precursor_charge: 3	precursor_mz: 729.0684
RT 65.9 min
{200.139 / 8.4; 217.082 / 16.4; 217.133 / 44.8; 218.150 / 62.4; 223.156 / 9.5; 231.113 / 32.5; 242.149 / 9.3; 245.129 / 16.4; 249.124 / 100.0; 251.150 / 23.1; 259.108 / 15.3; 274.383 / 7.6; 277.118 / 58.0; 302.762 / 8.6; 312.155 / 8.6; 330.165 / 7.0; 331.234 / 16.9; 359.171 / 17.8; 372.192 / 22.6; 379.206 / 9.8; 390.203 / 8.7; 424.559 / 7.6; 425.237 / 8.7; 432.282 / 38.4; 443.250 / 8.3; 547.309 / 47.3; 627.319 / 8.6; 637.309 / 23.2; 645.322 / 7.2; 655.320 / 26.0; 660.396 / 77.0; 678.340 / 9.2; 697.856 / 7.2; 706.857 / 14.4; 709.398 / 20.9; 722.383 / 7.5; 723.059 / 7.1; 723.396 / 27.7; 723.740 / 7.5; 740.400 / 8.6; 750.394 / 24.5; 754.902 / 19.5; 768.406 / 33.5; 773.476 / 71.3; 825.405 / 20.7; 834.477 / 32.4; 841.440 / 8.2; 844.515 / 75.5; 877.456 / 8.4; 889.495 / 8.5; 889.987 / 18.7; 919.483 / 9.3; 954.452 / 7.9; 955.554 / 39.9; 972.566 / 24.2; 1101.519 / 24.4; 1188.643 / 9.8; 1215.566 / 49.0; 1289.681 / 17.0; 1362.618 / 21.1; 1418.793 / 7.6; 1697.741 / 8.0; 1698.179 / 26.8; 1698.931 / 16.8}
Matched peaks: 249.124 = a2, 660.396 = y6, 844.515 = y8, 773.476 = y7, 218.150 = y2, 277.118 = b2, 547.309 = y5, 955.554 = y9-NH3, 432.282 = y4, 768.406 = b6, 834.477 = y15++, 723.396 = prec-NH3+++, 655.320 = b5, 750.394 = b6-H2O, 972.566 = y9, 637.309 = b5-H2O, 251.150 = int(HI), 372.192 = b3-H2O, 709.398 = y13++, 889.987 = y16-NH3++, 1289.681 = y12, 331.234 = y3, 217.082 = int(SE), 259.108 = b2-H2O, 706.857 = b12++, 1188.643 = y11, 379.206 = int(LQH), 223.156 = int(HI-CO), 242.149 = int(LQ), 390.203 = b3, 312.155 = int(LDT-H2O), 889.495 = y16-H2O++, 877.456 = b15++, 200.139 = y2-H2O, 443.250 = int(LLDT), 697.856 = b12-H2O++, 723.059 = prec-H2O+++, 330.165 = int(LDT)
Assignment: EFLQHIKTSEQALLDTIAK
Estimated probability: 0.99
Modified residues: none; Calculated mass: 2184.1790 Da; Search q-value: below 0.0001; Source protein: ATP synthase subunit alpha, mitochondrial (blw, P35381); Taxon: Drosophila melanogaster; Neutral mass: 2184.183 Da

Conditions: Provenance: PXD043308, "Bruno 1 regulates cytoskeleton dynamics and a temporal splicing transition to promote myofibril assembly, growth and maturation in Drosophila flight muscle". The analysed material came from Drosophila melanogaster. Sample conditions: material: flight muscle. Proteins were digested with trypsin. Measured on Q Exactive HF (HCD).